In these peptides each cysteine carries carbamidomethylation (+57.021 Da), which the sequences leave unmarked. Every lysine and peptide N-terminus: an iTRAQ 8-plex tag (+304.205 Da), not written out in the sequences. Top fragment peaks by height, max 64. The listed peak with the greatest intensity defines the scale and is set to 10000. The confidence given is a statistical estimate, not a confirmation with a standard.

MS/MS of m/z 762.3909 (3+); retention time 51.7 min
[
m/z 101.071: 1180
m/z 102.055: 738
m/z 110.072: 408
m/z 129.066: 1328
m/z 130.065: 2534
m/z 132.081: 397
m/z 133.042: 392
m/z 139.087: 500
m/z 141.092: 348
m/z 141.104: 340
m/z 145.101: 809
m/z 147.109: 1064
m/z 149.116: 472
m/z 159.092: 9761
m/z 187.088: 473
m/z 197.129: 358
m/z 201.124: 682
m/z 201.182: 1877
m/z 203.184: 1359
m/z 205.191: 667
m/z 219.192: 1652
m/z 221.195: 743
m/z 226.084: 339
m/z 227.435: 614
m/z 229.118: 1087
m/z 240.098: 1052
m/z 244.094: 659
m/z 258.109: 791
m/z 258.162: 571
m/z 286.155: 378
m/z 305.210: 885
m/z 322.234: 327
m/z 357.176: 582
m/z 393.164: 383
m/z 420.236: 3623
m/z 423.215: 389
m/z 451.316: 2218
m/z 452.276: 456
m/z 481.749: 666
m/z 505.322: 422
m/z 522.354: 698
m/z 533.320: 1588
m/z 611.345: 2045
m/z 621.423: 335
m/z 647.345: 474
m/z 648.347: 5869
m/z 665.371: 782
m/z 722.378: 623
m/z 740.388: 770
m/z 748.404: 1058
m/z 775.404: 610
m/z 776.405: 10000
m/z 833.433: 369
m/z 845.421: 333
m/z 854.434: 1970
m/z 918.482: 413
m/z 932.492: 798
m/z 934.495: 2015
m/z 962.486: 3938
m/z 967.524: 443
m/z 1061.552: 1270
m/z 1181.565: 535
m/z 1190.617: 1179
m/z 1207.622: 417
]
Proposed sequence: DLDQWVEQLNECK
Match probability: 0.99
Molecular formula: C85[13C]14H157N25[15N]2O32S | Monoisotopic mass: 2284.1619 Da | Precursor error: -4.8 ppm | Bond coverage: 11 of 12 | From protein: Serine/threonine-protein phosphatase (PPP2CB, A0A452DW17) | Protein's organism: Capra hircus | Order taken from the database: E7-Q8
Marked peaks: imm. Q 101.071 | imm. E 102.055 | imm. C(cam) 133.042 | imm. W 159.092 | int(LD-CO) 201.124 | int(LD) 229.118 | int(EQ-H2O) 240.098 | int(DQ) 244.094 | int(EQ) 258.109 | int(WV) 286.155 | cleaved tag 305.210 | int(LDQ) 357.176 | b(1) 420.236 | y(1) 451.316 | a(2) 505.322 | b(2) 533.320 | y(2) 611.345 | b(3) 648.347 | y(3)-H2O 722.378 | y(3) 740.388 | b(4) 776.405 | y(4) 854.434 | a(5) 934.495 | b(5) 962.486 | y(5) 967.524 | b(6) 1061.552

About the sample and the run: Material from Capra hircus was analysed. Recorded for this sample: strain: Anhui white goat; material: ovary; itraq mix: prepubertal and pubertal ovaries. Proteins were cut into peptides with trypsin. The mass spectrometer used for acquisition was Q Exactive HF.